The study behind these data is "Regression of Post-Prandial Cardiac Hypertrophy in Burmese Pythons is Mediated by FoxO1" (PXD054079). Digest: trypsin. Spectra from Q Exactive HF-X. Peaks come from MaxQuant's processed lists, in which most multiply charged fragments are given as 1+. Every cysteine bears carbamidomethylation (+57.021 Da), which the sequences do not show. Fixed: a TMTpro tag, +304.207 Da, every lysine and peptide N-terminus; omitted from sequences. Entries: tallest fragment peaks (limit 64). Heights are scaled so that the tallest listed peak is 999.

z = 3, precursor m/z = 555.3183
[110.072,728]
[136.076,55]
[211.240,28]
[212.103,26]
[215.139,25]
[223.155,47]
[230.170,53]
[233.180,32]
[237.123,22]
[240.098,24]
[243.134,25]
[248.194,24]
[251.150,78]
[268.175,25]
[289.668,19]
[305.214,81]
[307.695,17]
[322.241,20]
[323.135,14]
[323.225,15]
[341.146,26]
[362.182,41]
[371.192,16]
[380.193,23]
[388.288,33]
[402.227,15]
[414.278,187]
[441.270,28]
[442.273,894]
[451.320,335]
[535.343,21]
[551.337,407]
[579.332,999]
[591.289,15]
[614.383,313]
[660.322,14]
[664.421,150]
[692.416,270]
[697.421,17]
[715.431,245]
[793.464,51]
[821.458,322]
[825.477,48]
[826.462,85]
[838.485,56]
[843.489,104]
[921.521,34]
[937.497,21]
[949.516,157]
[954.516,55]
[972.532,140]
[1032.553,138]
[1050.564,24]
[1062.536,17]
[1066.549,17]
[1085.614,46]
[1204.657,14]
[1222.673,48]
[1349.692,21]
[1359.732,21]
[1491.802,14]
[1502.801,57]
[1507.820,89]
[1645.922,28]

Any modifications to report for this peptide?
Nope.

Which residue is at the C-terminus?
K, that is, lysine.

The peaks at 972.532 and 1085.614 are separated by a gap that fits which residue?
The residue mass of leucine or isoleucine (L/I) is 113.084, which matches the gap of 113.082.

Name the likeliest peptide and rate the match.
HHLEQTYK
Posterior probability: 0.99
Other contenders: nothing close

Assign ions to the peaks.
451.320 = y1 | 614.383 = y2 | 307.695 = y2^2+ | 715.431 = y3 | 843.489 = y4 | 972.532 = y5 | 1085.614 = y6 | 1222.673 = y7 | 442.273 = b1 | 579.332 = b2 | 692.416 = b3 | 821.458 = b4 | 949.516 = b5 | 1050.564 = b6 | 697.421 = y3-H2O | 825.477 = y4-H2O | 826.462 = y4-NH3 | 954.516 = y5-H2O | 1204.657 = y7-H2O | 402.227 = b4-H2O^2+ | 1032.553 = b6-H2O | 414.278 = a1 | 551.337 = a2 | 664.421 = a3 | 793.464 = a4 | 921.521 = a5 | 215.139 = internal LE-CO | 223.155 = internal HL-CO | 243.134 = internal LE | 251.150 = internal HL | 362.182 = internal HLE-H2O | 371.192 = internal LEQ | 380.193 = internal HLE | 110.072 = Imm-H | 136.076 = Imm-Y | 305.214 = intact tag

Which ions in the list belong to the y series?
y1, y2, y3, y4, y5, y6 and y7.

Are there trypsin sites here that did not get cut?
Missed sites: 0.